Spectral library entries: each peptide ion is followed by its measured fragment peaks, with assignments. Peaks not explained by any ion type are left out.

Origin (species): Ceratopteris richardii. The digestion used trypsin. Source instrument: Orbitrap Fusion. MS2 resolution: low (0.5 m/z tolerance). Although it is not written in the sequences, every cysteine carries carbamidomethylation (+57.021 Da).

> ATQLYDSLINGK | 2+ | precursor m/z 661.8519
318.2 = 0.102 = y3
413.3 = 0.090 = y4-H2O
431.3 = 0.089 = y4
544.4 = 0.092 = y5
575.9 = 0.333 = y10++
577.2 = 0.195 = b5
631.3 = 0.389 = y6
652.5 = 1.000 = prec-H2O++
674.3 = 0.271 = b6-H2O
746.4 = 0.307 = y7
874.3 = 0.218 = b8-H2O
875.5 = 0.091 = b8-H2O M+1
909.5 = 0.455 = y8
910.5 = 0.145 = y8 M+1
987.5 = 0.172 = b9-H2O
1022.5 = 0.294 = y9
1023.4 = 0.144 = y9 M+1
1119.5 = 0.115 = b10
ID confidence: 99%

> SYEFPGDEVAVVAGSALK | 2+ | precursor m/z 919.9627
380.0 = 0.069 = b3
499.1 = 0.058 = a4
527.1 = 0.115 = b4
528.0 = 0.047 = b4 M+1
546.2 = 0.085 = y6
624.0 = 0.037 = b5
645.2 = 0.194 = y7
646.2 = 0.042 = y7 M+1
656.9 = 0.244 = y14++
730.4 = 0.309 = y15++
744.4 = 0.061 = y8
815.3 = 0.146 = y9
816.3 = 0.081 = y9 M+1
876.3 = 0.131 = y17++
1043.4 = 0.068 = y11
1044.5 = 0.041 = y11 M+1
1095.2 = 0.034 = b10
1194.3 = 0.070 = b11
1215.5 = 0.075 = y13
1216.5 = 0.029 = y13 M+1
1275.3 = 0.025 = b12-H2O
1312.4 = 1.000 = y14
1313.4 = 0.708 = y14 M+1
1364.4 = 0.042 = b13
1459.5 = 0.168 = y15
1460.5 = 0.051 = y15 M+1
ID confidence: 99%

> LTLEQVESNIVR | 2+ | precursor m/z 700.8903
274.1 = 0.142 = y2
457.3 = 0.166 = b4
501.2 = 0.145 = y4
585.2 = 0.205 = b5
588.3 = 0.396 = y5
593.7 = 0.404 = y10++
666.3 = 0.220 = b6-H2O
684.0 = 0.760 = b6
685.0 = 0.151 = b6 M+1
691.9 = 1.000 = prec-H2O++
717.3 = 0.552 = y6
718.3 = 0.240 = y6 M+1
816.1 = 0.324 = y7
944.3 = 0.379 = y8
945.3 = 0.211 = y8 M+1
1073.3 = 0.151 = y9
1127.4 = 0.135 = b10
1128.4 = 0.084 = b10 M+1
1186.5 = 0.119 = y10
1226.5 = 0.221 = b11
1227.4 = 0.140 = b11 M+1
ID confidence: 99%

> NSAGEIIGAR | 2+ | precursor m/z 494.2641
185.1 = 0.055 = b2-NH3
202.0 = 0.147 = b2
246.2 = 0.094 = y2
303.2 = 0.396 = y3
330.1 = 0.058 = b4
416.2 = 0.222 = y4
485.0 = 0.975 = prec-H2O++
529.3 = 0.338 = y5
530.2 = 0.153 = y5 M+1
572.2 = 0.144 = b6
573.2 = 0.051 = b6 M+1
658.3 = 0.091 = y6
667.2 = 0.055 = b7-H2O
668.3 = 0.077 = b7-NH3
685.3 = 0.295 = b7
686.4 = 0.087 = b7 M+1
715.3 = 1.000 = y7
716.3 = 0.264 = y7 M+1
786.4 = 0.623 = y8
787.5 = 0.186 = y8 M+1
813.4 = 0.116 = b9
ID confidence: 99%

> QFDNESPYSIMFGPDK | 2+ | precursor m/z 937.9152
359.1 = 0.165 = y3
416.4 = 0.137 = y4
563.5 = 0.291 = y5
694.4 = 0.203 = y6
703.5 = 0.218 = b6-H2O
721.2 = 0.151 = b6
807.5 = 0.263 = y7
894.5 = 0.126 = y8
929.2 = 0.951 = prec-H2O++
1050.5 = 0.129 = b9-H2O
1057.5 = 0.167 = y9
1154.7 = 1.000 = y10
1155.6 = 0.441 = y10 M+1
1164.6 = 0.119 = b10-NH3
1241.5 = 0.587 = y11
1242.6 = 0.321 = y11 M+1
1370.7 = 0.312 = y12
1441.7 = 0.267 = b12-H2O
1459.6 = 0.088 = b12
1599.6 = 0.295 = y14
ID confidence: 99%